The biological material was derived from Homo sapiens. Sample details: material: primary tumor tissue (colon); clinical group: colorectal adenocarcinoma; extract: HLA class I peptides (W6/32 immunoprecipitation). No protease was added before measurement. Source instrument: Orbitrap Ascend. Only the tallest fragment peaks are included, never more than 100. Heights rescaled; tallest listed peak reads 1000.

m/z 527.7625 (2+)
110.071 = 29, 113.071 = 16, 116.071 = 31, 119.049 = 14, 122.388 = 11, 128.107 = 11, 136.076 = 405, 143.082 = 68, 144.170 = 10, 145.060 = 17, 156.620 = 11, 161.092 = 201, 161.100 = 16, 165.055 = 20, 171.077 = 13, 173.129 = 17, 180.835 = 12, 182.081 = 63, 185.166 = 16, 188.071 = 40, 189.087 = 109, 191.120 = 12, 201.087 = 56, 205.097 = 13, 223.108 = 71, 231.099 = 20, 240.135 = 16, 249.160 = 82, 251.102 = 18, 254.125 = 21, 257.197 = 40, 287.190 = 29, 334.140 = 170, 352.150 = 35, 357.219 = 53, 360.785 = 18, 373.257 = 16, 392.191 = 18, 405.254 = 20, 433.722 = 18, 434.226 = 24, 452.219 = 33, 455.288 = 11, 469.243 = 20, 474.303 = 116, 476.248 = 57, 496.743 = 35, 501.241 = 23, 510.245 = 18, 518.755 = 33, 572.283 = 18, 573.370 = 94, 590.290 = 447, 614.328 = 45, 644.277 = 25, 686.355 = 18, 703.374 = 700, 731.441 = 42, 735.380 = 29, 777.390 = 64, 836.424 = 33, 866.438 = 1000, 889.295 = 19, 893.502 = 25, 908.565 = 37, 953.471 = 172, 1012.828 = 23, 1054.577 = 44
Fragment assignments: y7 at 866.438 | y6 at 703.374 | y5 at 590.290 | Imm-Y at 136.076 | a2 at 161.092 | y8 at 953.471 | b3-H2O at 334.140 | b2 at 189.087 | SY-CO internal at 223.108 | y4 at 476.248 | y2-H2O at 201.087 | b3 at 352.150 | b7 at 836.424 | p-H2O++ at 518.755 | b6 at 735.380 | NRTE internal at 501.241 | TE internal at 231.099 | y5-H2O at 572.283 | y7++ at 433.722 | SY internal at 251.102 | b2-H2O at 171.077
Proposed sequence: TSYLNRTEA
Reliability: 0.99
Monoisotopic mass: 1053.5091 Da; Mass error: +1.3 ppm; Intensity explained: 72%; Cleavages seen: 7 of 8; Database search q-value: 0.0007; Organism: Homo sapiens; Precursor neutral mass: 1053.510 Da